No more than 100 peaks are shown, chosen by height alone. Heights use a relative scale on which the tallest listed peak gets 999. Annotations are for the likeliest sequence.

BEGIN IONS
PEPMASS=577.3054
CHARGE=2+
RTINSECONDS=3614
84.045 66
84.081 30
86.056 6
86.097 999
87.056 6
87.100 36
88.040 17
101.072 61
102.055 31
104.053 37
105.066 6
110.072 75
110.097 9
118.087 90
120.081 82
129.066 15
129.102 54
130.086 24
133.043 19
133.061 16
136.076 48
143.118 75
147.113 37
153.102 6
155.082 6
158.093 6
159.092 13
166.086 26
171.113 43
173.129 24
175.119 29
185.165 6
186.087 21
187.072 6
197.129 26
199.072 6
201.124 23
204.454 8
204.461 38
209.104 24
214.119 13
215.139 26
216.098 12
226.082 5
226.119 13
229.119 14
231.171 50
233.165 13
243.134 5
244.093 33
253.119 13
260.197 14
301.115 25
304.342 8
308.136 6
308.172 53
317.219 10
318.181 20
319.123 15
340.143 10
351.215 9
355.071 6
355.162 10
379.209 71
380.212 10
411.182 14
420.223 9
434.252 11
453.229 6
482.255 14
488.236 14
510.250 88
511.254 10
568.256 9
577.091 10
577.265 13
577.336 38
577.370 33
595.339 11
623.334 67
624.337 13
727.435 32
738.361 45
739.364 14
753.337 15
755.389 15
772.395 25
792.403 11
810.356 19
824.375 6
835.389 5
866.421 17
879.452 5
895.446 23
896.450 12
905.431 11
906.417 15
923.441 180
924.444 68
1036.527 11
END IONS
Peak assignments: 118.09 y1 +V; 231.17 y2 +L; 171.11 b2 +VA; 308.17 b3 +H; 379.21 b4 +A; 510.25 b5 +M; 623.33 b6 +I; 738.36 b7 +D; 866.42 b8 +Q; 923.44 b9 +G; 1036.53 b10 +L; 153.10 b2-H2O; 905.43 b9-H2O; 906.42 b9-NH3; 143.12 a2; 351.22 a4; 482.26 a5; 595.34 a6; 895.45 a9; 158.09 internal QG-CO; 186.09 internal QG; 201.12 internal ID-CO; 209.10 internal AH; 216.10 internal DQ-CO; 229.12 internal ID; 244.09 internal DQ; 301.12 internal DQG; 340.14 internal HAM; 411.18 internal AHAM; 453.23 internal HAMI; 84.05 imm Q-NH3; 86.10 imm L/I; 88.04 imm D; 101.07 imm Q; 104.05 imm M; 110.07 imm H; 87.10 imm L/I iso1; 380.21 b4 iso1; 511.25 b5 iso1; 624.34 b6 iso1; 739.36 b7 iso1; 896.45 a9 iso1; 924.44 b9 iso1
Best hit: VAHAMIDQGLV
Conf.: near certain, 99%
Modified residues: none | Theoretical neutral mass: 1152.5961 Da | Mass error: +0.1 ppm | Bonds covered: 9 of 10 | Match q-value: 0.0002 | Precursor neutral mass: 1152.596 Da

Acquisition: The proteins underwent trypsin digestion. Acquired on Q Exactive.